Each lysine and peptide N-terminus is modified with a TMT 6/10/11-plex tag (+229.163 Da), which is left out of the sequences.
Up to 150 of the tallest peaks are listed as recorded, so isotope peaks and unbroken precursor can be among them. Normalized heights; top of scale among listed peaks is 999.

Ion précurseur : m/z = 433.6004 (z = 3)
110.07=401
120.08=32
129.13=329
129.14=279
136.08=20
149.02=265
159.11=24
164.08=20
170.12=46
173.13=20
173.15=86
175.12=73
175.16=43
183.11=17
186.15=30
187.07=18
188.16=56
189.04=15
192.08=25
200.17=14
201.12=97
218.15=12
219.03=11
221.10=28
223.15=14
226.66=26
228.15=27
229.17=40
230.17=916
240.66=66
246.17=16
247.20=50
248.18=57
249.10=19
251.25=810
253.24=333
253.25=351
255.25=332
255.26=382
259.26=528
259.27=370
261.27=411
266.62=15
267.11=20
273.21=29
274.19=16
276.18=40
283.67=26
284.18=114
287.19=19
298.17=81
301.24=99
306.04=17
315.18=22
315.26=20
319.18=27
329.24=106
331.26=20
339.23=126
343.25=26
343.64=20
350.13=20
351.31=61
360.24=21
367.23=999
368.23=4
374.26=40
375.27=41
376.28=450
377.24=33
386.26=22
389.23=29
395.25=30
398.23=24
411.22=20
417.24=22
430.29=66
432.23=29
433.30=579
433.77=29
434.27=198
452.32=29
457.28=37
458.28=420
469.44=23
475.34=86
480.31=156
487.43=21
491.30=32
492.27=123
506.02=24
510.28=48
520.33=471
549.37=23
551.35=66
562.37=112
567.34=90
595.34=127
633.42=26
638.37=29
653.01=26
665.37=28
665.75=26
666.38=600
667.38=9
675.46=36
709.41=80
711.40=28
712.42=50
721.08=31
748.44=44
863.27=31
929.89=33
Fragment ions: 376.28 [y1 +K]; 520.33 [y3 +SG]; 633.42 [y4 +L]; 748.44 [y5 +D]; 367.23 [b1 +H]; 480.31 [b2 +I]; 240.66 [b2^2]; 551.35 [b3 +A]; 276.18 [b3^2]; 666.38 [b4 +D]; 339.23 [a1]; 452.32 [a2]; 110.07 [imm. H]; 230.17 [tag ion]; 129.13 [reporter]; 129.14 [reporter]; 368.23 [b1+i]; 667.38 [b4+i]
Peptide: HIADLSGK - 0.98
Modifications: only the fixed ones | Intensity explained: 38% | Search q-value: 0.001 | Protein's organism: Pisum sativum | Order taken from the database: S6-G7

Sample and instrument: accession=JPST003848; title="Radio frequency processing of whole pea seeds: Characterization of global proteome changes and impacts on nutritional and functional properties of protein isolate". Material from Lathyrus oleraceus subsp. oleraceus was analysed. Sample details: material: seed protein isolate. Protease for the digest: trypsin. Spectrometer: Q Exactive.